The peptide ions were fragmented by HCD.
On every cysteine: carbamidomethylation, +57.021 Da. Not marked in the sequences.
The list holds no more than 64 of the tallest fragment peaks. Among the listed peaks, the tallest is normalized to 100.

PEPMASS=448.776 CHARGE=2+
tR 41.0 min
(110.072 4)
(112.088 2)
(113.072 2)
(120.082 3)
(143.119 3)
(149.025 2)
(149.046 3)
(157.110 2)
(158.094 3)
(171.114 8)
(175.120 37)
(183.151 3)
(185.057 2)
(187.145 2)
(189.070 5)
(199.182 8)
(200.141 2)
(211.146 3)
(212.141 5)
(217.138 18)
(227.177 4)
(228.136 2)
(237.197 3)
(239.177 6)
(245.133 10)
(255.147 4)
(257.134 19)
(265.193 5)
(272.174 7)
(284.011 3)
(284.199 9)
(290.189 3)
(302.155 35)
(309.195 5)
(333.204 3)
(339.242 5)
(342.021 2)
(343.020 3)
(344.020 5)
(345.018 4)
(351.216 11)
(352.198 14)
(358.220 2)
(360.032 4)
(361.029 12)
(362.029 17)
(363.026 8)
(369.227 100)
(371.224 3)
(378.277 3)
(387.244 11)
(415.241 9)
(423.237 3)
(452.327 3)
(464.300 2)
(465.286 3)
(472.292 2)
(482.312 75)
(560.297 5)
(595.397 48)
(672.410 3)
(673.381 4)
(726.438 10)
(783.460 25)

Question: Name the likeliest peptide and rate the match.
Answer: LGMLLPPR
Confidence: confident, 99%

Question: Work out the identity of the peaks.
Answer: 175.120 [y1] | 272.174 [y2] | 369.227 [y3] | 482.312 [y4] | 595.397 [y5] | 726.438 [y6] | 783.460 [y7] | 171.114 [b2] | 302.155 [b3] | 415.241 [b4] | 157.110 [y1-H2O] | 158.094 [y1-NH3] | 255.147 [y2-NH3] | 351.216 [y3-H2O] | 352.198 [y3-NH3] | 464.300 [y4-H2O] | 465.286 [y4-NH3] | 143.119 [a2] | 387.244 [a4] | 183.151 [internal LP-CO] | 189.070 [internal GM] | 199.182 [internal LL-CO] | 211.146 [internal LP] | 217.138 [internal ML-CO] | 227.177 [internal LL] | 245.133 [internal ML] | 358.220 [internal MLL] | 112.088 [immonium R-NH3]

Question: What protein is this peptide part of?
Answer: Sperm acrosome membrane-associated protein 4 (SPACA4, Q8TDM5), residues 115 to 122.

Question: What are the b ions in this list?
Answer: b2, b3 and b4.

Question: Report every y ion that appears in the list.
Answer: y1, y2, y3, y4, y5, y6 and y7.

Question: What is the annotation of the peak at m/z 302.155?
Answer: m/z 302.155 = b3; the first 3 residues (LGM), charge 1+.